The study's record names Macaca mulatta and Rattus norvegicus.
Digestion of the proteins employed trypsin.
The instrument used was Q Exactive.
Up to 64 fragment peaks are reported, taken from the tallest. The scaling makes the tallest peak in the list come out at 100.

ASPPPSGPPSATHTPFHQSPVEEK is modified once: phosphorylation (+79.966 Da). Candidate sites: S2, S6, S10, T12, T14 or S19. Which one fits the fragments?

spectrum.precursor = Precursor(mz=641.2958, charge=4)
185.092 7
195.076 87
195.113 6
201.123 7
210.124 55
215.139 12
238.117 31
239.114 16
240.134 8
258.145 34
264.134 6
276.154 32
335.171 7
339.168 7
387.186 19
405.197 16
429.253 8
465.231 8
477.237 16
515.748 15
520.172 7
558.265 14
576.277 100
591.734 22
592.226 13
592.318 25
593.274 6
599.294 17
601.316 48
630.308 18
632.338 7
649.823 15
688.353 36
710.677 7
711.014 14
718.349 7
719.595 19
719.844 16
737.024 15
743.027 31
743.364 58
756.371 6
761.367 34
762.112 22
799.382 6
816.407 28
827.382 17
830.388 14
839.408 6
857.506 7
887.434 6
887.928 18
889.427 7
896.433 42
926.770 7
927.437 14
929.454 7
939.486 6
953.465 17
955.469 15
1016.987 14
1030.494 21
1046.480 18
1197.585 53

AS(ph)PPPSGPPSATHTPFHQSPVEEK, modified at S2. y20+++ at 710.677, y21+++ at 743.027 and y19++ at 1016.987 can be explained by S2 but not by S6. S2 accounts for y17+++ at 630.308, y21+++ at 743.027 and y16++ at 896.433, which S10 cannot do. It is S2, and not T12, that fits y17+++ at 630.308, y21+++ at 743.027 and y16++ at 896.433.

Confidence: almost certain, 98%
What each peak is:
| m/z | ion |
|---|---|
| 185.092 | internal-PS |
| 195.113 | internal-PP |
| 238.117 | b3-H3PO4+ |
| 239.114 | internal-TH |
| 258.145 | y2-H2O+ |
| 276.154 | y2+ |
| 335.171 | b4-H3PO4+ |
| 339.168 | internal-PPSG |
| 387.186 | y3-H2O+ |
| 405.197 | y3+ |
| 477.237 | y8++ |
| 576.277 | b7-H3PO4+ |
| 599.294 | y10++ |
| 601.316 | y5+ |
| 630.308 | y17+++ |
| 649.823 | y11++ |
| 688.353 | y6+ |
| 710.677 | y20+++ |
| 711.014 | y20+++ isotope |
| 718.349 | y12++ |
| 743.027 | y21+++ |
| 743.364 | y21+++ isotope |
| 756.371 | b16-H3PO4++ |
| 799.382 | y7-NH3+ |
| 816.407 | y7+ |
| 887.434 | y16-H2O++ |
| 887.928 | y16-NH3++ |
| 896.433 | y16++ |
| 953.465 | y8+ |
| 1016.987 | y19++ |
| 1030.494 | b21-H3PO4++ |
| 1197.585 | y10+ |